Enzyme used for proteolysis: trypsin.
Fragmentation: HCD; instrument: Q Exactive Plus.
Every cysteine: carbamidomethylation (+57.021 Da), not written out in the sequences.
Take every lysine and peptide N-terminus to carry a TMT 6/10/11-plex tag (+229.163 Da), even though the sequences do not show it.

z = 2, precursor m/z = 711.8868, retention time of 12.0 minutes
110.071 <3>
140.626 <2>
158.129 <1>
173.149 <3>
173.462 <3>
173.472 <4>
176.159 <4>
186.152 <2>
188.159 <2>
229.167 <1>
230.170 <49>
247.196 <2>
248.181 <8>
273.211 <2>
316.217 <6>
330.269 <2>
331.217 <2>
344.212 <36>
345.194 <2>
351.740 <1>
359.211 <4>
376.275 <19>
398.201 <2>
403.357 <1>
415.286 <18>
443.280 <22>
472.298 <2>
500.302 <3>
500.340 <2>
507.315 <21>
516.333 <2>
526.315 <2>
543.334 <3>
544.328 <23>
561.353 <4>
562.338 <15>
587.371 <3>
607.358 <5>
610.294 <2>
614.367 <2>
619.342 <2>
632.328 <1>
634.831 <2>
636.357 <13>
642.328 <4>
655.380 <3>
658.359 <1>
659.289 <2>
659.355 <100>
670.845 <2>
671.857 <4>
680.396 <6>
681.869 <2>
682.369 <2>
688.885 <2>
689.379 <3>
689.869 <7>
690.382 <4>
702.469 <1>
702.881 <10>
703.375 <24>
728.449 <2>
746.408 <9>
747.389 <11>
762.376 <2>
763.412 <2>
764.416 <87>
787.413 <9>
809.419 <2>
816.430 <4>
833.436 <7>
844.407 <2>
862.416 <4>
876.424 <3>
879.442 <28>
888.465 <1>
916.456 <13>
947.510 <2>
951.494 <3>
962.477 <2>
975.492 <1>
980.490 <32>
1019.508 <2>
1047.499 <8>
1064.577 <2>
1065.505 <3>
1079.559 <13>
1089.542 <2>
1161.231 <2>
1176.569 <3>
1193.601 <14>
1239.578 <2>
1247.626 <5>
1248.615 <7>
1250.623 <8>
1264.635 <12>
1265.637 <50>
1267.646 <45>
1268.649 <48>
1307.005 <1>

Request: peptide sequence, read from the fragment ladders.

From precursor m/z 711.8868 and charge 2+, the neutral mass comes to 1421.759 Da.

y ions, from the C-terminus, starting at water plus a proton (19.018):
y1 376.275: +357.257 = K(+229.16)
y2 507.315: +131.040 = M
y3 636.357: +129.042 = E
y4 764.416: +128.059 = Q
y5 879.442: +115.026 = a gap consistent with D
y6 980.490: +101.048 = T
y7 1079.559: +99.069 = V
Remaining mass between the last y ion and MH+: 343.21 = N with the terminal +229.16

b ladder (N-terminus first), start = proton (1.007):
b1 344.212: +343.205 = N with the terminal +229.16
b2 443.280: +99.068 = V
b3 544.328: +101.048 = T
b4 659.355: +115.027 = a gap consistent with D
b5 787.413: +128.058 = Q
b6 916.456: +129.043 = E
b7 1047.499: +131.043 = M
From the final b ion to the full peptide (MH+, water subtracted): 357.26 = K(+229.16)

Partial sequence: NVT[gap 115.027]QEMK.

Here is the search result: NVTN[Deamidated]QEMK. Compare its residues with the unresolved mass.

N[Deamidated] weighs 115.027, for the gap of 115.027.
Peptide mass: 1421.759 Da (calculated).

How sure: 0.99
Fragment ions: 230.170 is cleaved tag, 316.217 is a1, 344.212 is b1, 376.275 is y1, 415.286 is a2, 443.280 is b2, 507.315 is y2, 516.333 is a3, 526.315 is b3-H2O, 544.328 is b3, 636.357 is y3, 642.328 is b4-NH3, 659.355 is b4, 702.881 is prec-H2O++, 703.375 is prec-NH3++, 746.408 is y4-H2O, 747.389 is y4-NH3, 764.416 is y4, 787.413 is b5, 862.416 is y5-NH3, 879.442 is y5, 888.465 is a6, 916.456 is b6, 962.477 is y6-H2O, 980.490 is y6, 1047.499 is b7, 1079.559 is y7